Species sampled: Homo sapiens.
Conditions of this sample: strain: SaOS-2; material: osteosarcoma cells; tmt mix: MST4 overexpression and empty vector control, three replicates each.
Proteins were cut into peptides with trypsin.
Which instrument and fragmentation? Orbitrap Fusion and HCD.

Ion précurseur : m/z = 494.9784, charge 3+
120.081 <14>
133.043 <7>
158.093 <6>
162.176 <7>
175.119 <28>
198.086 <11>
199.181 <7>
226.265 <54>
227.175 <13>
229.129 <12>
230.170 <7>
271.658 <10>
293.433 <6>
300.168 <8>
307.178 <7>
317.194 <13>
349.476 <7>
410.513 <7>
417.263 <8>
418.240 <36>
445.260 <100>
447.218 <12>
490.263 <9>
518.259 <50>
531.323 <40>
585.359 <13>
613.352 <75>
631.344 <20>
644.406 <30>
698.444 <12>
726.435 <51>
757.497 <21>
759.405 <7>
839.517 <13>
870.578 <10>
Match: [+229.1629]-SQPAILLLTAAR (confidence 0.99)
Modified residues: a TMT 6/10/11-plex tag on the N-terminus; Calculated mass: 1481.9133 Da; Precursor error: +0.1 ppm; Matched intensity: 69%; Precursor neutral mass: 1481.913 Da; Residues whose order the peaks leave open: S1-Q2, P3-A4
Interpreted peaks: 158.09 is y1-NH3; 175.12 is y1; 199.18 is int IL-CO; 227.18 is int IL; 229.13 is y2-NH3; 230.17 is tag ion; 300.17 is y3-NH3; 317.19 is y3; 417.26 is a2; 418.24 is y4; 445.26 is b2; 531.32 is y5; 585.36 is a4; 613.35 is b4; 644.41 is y6; 698.44 is a5; 726.44 is b5; 757.50 is y7; 839.52 is b6; 870.58 is y8